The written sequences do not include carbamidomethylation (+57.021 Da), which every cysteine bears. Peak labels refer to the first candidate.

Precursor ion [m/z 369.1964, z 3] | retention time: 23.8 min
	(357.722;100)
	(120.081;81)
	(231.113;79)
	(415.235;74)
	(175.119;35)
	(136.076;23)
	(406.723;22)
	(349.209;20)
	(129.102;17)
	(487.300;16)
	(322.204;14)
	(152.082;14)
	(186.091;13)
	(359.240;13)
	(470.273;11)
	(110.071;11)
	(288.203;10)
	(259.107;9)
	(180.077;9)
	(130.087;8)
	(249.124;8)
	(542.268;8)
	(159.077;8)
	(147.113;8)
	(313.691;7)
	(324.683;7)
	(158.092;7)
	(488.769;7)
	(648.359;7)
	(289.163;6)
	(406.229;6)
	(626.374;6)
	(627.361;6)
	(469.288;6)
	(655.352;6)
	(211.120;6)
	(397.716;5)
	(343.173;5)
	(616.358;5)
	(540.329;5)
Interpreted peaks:
* 357.722 = y6^2
* 120.081 = immonium F
* 415.235 = y7^2
* 175.119 = y1
* 406.723 = y7-NH3^2
* 349.209 = y6-NH3^2
* 487.300 = y4
* 322.204 = y5^2
* 359.240 = y3
* 470.273 = y4-NH3
* 288.203 = y2
* 259.107 = b2-H2O
* 249.124 = a2
* 313.691 = y5-NH3^2
* 158.092 = y1-NH3
* 488.769 = y8^2
* 406.229 = y7-H2O^2
* 626.374 = y5-NH3
* 469.288 = y4-H2O
* 343.173 = DAR internal
Sequences that fit:
1. EFDARQAIR (99%)
Modifications: none; Molecular formula: C47H76N16O15; Calculated monoisotopic mass: 1104.5676 Da; Precursor error: -0.2 ppm; Bonds covered: 8 of 8; Observed mass: 1104.567 Da; Residues the ladder does not order: none

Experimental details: Frag. method: HCD. Sample: chemically synthesised peptides.